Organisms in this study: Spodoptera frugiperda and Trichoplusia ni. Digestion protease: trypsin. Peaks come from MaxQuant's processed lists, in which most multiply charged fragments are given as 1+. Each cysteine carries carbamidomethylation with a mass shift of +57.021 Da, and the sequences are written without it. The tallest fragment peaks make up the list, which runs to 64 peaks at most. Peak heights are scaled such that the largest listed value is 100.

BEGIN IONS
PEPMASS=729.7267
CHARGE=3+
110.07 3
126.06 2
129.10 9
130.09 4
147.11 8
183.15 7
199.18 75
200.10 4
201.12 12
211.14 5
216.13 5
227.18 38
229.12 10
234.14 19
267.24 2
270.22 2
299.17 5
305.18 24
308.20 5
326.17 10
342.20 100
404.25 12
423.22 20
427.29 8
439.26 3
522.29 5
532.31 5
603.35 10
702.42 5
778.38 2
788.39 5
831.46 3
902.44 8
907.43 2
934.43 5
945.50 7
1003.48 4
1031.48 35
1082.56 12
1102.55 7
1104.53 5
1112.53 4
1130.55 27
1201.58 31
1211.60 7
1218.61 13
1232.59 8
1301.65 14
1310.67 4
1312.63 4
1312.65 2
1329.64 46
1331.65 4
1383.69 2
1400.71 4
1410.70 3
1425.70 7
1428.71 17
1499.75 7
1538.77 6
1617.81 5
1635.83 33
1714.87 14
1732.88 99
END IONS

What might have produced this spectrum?
LLDLPPLDVEHNEVAQVASK [very strong, 99%]

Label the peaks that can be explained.
147.11 -> y1, 234.14 -> y2, 305.18 -> y3, 404.25 -> y4, 532.31 -> y5, 603.35 -> y6, 702.42 -> y7, 831.46 -> y8, 945.50 -> y9, 1082.56 -> y10, 1211.60 -> y11, 1310.67 -> y12, 1425.70 -> y13, 1538.77 -> y14, 1635.83 -> y15, 1732.88 -> y16, 227.18 -> b2, 342.20 -> b3, 129.10 -> y1-H2O, 130.09 -> y1-NH3, 216.13 -> y2-H2O, 1617.81 -> y15-H2O, 1714.87 -> y16-H2O, 199.18 -> a2, 183.15 -> internal LP-CO, 200.10 -> internal AQ, 201.12 -> internal LD-CO, 211.14 -> internal LP, 229.12 -> internal LD, 299.17 -> internal VAQ, 308.20 -> internal LPP, 326.17 -> internal DLP, 423.22 -> internal DLPP, 439.26 -> internal LDLP, 522.29 -> internal PPLDV, 110.07 -> imm. H

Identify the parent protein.
ATPase family AAA domain-containing protein 3A homolog (LOC118262575, A0A9R0CUQ8, Spodoptera frugiperda), residues 583 to 602; it is shared, with other genes numbering 1.

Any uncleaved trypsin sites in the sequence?
No.

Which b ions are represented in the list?
b2 and b3.